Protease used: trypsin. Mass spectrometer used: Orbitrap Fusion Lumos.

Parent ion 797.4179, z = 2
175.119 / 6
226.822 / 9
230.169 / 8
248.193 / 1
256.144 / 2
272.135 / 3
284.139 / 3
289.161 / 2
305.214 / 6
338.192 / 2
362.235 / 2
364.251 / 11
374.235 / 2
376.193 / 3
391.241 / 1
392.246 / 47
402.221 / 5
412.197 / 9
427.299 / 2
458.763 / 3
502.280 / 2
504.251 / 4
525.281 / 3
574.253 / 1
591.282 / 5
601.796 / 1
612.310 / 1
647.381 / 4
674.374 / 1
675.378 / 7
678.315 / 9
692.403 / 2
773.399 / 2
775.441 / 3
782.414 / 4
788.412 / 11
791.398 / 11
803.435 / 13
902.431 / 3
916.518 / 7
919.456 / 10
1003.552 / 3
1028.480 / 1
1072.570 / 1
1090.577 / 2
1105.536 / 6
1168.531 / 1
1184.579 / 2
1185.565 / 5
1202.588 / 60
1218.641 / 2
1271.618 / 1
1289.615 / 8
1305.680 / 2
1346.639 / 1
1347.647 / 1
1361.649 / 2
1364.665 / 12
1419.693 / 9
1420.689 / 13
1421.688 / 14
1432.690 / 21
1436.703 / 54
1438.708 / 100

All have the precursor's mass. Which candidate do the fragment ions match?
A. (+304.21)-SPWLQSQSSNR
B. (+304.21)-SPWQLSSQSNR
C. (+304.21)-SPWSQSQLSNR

B
Matching b and y ions: 16 for A, 19 for B and 12 for C.

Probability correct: 99%
Fragment ions:
| m/z | ion |
|---|---|
| 175.12 | y1 +R |
| 289.16 | y2 +N |
| 376.19 | y3 +S |
| 504.25 | y4 +Q |
| 591.28 | y5 +S |
| 678.32 | y6 +S |
| 791.40 | y7 +L |
| 919.46 | y8 +Q |
| 1105.54 | y9 +W |
| 1202.59 | y10 +P |
| 601.80 | y10++ |
| 392.25 | b1 +(+304.21)-S |
| 675.38 | b3 +PW |
| 803.44 | b4 +Q |
| 916.52 | b5 +L |
| 1003.55 | b6 +S |
| 1090.58 | b7 +S |
| 1218.64 | b8 +Q |
| 1305.68 | b9 +S |
| 272.14 | y2-NH3 |
| 574.25 | y5-NH3 |
| 902.43 | y8-NH3 |
| 1184.58 | y10-H2O |
| 1185.57 | y10-NH3 |
| 1072.57 | b7-H2O |
| 364.25 | a1 |
| 647.38 | a3 |
| 775.44 | a4 |
| 788.41 | p-H2O++ |
| 256.14 | PW-CO internal |
| 284.14 | PW internal |
| 412.20 | PWQ internal |
| 525.28 | PWQL internal |
| 612.31 | PWQLS internal |
| 305.21 | tag ion |